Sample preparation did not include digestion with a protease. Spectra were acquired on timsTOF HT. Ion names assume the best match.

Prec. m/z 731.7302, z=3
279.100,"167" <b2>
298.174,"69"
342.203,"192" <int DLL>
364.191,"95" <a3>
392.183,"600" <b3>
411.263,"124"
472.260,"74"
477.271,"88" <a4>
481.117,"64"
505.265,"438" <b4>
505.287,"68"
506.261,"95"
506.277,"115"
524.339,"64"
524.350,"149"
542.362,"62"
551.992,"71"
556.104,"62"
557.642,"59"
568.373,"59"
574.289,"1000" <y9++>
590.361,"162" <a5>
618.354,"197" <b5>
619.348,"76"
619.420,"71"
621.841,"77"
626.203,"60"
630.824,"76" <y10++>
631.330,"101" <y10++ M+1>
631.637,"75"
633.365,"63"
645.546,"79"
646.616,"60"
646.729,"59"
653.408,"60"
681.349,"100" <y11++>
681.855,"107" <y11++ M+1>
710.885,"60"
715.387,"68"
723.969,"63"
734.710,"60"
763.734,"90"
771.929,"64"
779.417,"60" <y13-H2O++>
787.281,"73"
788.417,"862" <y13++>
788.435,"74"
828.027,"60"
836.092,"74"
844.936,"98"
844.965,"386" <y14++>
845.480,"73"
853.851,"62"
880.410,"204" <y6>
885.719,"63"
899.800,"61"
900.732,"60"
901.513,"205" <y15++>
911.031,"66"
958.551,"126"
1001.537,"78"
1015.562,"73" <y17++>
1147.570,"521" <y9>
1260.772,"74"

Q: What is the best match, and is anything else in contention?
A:
1. YDLLILTTIPGLNYRHYQ, probability 99%

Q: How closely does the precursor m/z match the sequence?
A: The computed m/z is 731.7283; the error is therefore +2.6 ppm.

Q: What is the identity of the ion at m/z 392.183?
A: Assignment for m/z 392.183: b3, i.e. the first 3 residues (YDL), charge 1+.

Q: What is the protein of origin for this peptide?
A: Epididymis-specific alpha-mannosidase (Man2b2, O54782), residues 536 to 553.